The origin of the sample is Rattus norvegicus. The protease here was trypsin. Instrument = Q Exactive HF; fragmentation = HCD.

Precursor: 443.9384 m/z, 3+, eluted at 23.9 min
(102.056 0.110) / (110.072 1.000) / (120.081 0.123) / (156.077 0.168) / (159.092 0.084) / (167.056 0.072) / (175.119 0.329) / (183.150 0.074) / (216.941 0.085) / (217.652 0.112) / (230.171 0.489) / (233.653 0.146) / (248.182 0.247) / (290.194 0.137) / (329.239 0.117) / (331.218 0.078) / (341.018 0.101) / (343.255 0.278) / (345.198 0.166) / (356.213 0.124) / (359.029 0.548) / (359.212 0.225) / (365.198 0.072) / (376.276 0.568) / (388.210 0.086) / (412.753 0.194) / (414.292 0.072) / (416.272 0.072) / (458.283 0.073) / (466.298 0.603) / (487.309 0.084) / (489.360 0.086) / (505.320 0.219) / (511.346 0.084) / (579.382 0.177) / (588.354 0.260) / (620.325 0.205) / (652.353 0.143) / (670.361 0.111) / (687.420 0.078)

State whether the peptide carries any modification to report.
Yes, modified as follows: a TMT 6/10/11-plex tag on the N-terminus, oxidation on M5 and a TMT 6/10/11-plex tag on K7.

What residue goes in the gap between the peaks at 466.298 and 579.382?
Between the peaks lies a gap of 113.084, matching leucine or isoleucine (L/I), for which the residue mass is 113.084.

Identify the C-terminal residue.
K (lysine).

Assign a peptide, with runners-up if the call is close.
  (+229.16)-VHLVM(+15.99)EK(+229.16)	confident

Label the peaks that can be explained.
| m/z | ion |
|---|---|
| 102.056 | Imm-E |
| 110.072 | Imm-H |
| 230.171 | whole tag |
| 233.653 | b2^2 |
| 290.194 | b3^2 |
| 329.239 | b1 |
| 376.276 | y1 |
| 466.298 | b2 |
| 487.309 | y2-18 |
| 505.320 | y2 |
| 579.382 | b3 |
| 588.354 | y3-64 |
| 652.353 | y3 |
| 687.420 | y4-64 |

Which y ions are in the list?
y1, y2 and y3.

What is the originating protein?
Phytanoyl-CoA dioxygenase, peroxisomal (Phyh, P57093), residues 246 to 252.

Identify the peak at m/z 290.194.
m/z 290.194 is labelled b3^2, which refers to the first 3 residues (VHL), charge 2+.